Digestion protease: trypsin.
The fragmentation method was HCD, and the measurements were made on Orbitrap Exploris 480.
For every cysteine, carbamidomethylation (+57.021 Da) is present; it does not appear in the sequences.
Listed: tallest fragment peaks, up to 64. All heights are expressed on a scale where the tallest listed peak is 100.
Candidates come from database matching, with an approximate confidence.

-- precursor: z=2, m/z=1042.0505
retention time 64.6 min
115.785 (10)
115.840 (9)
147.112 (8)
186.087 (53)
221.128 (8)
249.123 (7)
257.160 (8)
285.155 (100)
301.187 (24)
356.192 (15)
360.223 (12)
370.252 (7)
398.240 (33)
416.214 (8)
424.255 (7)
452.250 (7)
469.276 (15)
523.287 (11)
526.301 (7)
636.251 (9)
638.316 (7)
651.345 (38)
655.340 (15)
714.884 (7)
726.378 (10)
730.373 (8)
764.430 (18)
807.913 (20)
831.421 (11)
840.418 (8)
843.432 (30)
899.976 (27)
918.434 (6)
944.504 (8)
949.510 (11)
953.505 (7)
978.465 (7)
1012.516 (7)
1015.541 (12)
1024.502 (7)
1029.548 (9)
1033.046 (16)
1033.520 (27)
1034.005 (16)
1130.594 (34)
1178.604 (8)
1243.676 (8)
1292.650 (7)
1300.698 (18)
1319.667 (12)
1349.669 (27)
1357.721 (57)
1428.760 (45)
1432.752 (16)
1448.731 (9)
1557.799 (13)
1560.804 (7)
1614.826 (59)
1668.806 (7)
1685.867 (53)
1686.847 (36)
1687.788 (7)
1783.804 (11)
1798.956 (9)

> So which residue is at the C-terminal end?
The residue is lysine (K).

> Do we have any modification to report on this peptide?
No reportable modification.

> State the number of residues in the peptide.
21 residues in total.

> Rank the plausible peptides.
  ANVIAGEAGGITQHIGAYNVK, high

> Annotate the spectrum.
{"y1": 147.11, "y3": 360.22, "y4": 523.29, "y6": 651.35, "y7": 764.43, "y9": 1029.55, "y10": 1130.59, "y11": 1243.68, "y12": 1300.70, "y13": 1357.72, "y14": 1428.76, "y14++": 714.88, "y15": 1557.80, "y16": 1614.83, "y16++": 807.91, "y17": 1685.87, "y17++": 843.43, "y18": 1798.96, "y18++": 899.98, "y19++": 949.51, "b2": 186.09, "b3": 285.16, "b4": 398.24, "b5": 469.28, "b6": 526.30, "b7": 655.34, "b8": 726.38, "b10": 840.42, "b11": 953.51, "b14": 1319.67, "b15": 1432.75, "b17": 1560.80, "y9-NH3": 1012.52, "b5-NH3": 452.25, "b7-NH3": 638.32, "a3": 257.16, "parent-H2O++": 1033.05}

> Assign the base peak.
Identity of m/z 285.155: b3 - the first 3 residues (ANV), charge 1+.

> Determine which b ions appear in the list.
b2, b3, b4, b5, b6, b7, b8, b10, b11, b14, b15 and b17.